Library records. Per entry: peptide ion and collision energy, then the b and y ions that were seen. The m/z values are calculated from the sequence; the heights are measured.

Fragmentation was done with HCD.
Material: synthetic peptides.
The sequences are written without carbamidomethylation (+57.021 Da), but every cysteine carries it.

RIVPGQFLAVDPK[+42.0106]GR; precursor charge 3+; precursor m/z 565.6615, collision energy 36
175.119 / 8 y1
232.140 / 2 y2
250.153 / 9 y4(2+)
326.200 / 6 b6(2+)
369.261 / 19 b3
399.735 / 6 b7(2+)
499.299 / 100 y4
523.335 / 10 b5
614.326 / 17 y5
615.336 / 1 y11(2+)
651.394 / 57 b6
713.394 / 15 y6
784.431 / 33 y7
798.462 / 45 b7
897.515 / 9 y8
911.546 / 5 b8
982.583 / 9 b9
1044.584 / 2 y9

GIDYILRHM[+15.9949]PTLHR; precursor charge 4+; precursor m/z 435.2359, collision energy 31
171.113 / 32 b2
175.119 / 32 y1
286.140 / 5 b3
312.178 / 31 y2
392.885 / 4 y9(3+)
425.262 / 16 y3
430.580 / 14 y10(3+)
454.232 / 7 y7(2+)
484.935 / 14 y11(3+)
523.277 / 40 y12(3+)
526.310 / 14 y4
532.283 / 21 y8(2+)
588.825 / 100 y9(2+)
623.362 / 77 y5
645.367 / 87 y10(2+)
726.898 / 3 y11(2+)
770.398 / 5 y6
907.457 / 3 y7

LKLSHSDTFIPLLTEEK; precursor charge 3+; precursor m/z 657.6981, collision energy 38
147.113 / 25 y1
203.103 / 5 y3(2+)
242.186 / 8 b2
276.155 / 36 y2
355.270 / 2 b3
391.214 / 6 b7(2+)
405.198 / 15 y3
415.237 / 22 y7(2+)
441.738 / 5 b8(2+)
506.246 / 60 y4
515.272 / 10 b9(2+)
579.361 / 8 b5
619.330 / 62 y5
620.340 / 17 b11(2+)
666.393 / 6 b6
732.414 / 35 y6
733.424 / 9 b13(2+)
781.420 / 8 b7
829.467 / 100 y7
865.454 / 6 y15(2+)
882.468 / 14 b8
942.551 / 6 y8
1029.536 / 32 b9
1142.620 / 5 b10

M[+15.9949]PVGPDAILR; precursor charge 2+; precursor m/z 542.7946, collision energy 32
175.119 / 12 y1
245.095 / 20 b2
288.203 / 5 y2
342.706 / 7 y6(2+)
344.164 / 23 b3
371.216 / 3 y7(2+)
401.185 / 4 b4
401.287 / 6 y3
420.751 / 1 y8(2+)
469.277 / 17 y9(2+)
472.324 / 25 y4
587.351 / 17 y5
684.404 / 31 y6
741.425 / 100 y7
840.494 / 30 y8
937.547 / 17 y9